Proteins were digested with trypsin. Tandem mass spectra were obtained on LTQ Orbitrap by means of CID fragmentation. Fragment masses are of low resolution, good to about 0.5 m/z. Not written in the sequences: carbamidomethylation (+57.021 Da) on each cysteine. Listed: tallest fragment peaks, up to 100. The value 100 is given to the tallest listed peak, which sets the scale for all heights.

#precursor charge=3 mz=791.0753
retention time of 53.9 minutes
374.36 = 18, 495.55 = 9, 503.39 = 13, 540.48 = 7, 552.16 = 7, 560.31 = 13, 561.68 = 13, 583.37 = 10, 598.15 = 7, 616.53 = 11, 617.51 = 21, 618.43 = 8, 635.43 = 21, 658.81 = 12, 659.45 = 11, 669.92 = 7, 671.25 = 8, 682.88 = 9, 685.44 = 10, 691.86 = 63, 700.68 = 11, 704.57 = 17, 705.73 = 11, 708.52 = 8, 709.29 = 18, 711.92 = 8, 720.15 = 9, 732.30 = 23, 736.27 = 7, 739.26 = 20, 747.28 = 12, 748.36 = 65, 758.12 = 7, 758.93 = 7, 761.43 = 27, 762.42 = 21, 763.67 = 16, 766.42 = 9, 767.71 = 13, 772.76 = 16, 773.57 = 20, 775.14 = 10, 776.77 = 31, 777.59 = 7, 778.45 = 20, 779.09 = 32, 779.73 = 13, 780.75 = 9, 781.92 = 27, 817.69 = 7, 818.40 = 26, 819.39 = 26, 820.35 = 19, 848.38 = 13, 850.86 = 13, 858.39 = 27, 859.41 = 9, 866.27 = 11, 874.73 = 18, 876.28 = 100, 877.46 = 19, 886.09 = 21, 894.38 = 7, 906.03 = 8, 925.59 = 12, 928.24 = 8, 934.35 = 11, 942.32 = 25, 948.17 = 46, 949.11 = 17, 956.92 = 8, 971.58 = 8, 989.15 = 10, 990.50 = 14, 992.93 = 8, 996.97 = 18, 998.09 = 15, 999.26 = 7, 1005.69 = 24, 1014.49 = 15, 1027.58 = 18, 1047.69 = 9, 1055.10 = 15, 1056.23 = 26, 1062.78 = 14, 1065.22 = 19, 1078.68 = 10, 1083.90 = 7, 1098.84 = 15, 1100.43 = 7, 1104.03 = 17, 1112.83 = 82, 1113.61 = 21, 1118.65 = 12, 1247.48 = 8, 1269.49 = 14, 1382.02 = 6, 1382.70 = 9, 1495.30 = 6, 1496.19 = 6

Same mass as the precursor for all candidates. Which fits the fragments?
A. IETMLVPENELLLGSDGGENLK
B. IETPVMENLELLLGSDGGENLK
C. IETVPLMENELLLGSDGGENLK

B

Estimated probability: 0.99
Annotation: 374.36 = y3 | 503.39 = y4 | 540.48 = b5 | 552.16 = y11(2+) | 560.31 = y5 | 635.43 = b11(2+) | 671.25 = b6 | 691.86 = b12(2+) | 732.30 = y7 | 748.36 = b13(2+) | 776.77 = b14(2+) | 850.86 = y16(2+) | 858.39 = y9-18 | 859.41 = y9-18 isotope | 876.28 = y9 | 877.46 = y9 isotope | 956.92 = y18-18(2+) | 1014.49 = y19(2+) | 1027.58 = b9 | 1047.69 = b20-18(2+) | 1065.22 = y20(2+) | 1112.83 = b21(2+) | 1269.49 = b11 | 1382.70 = b12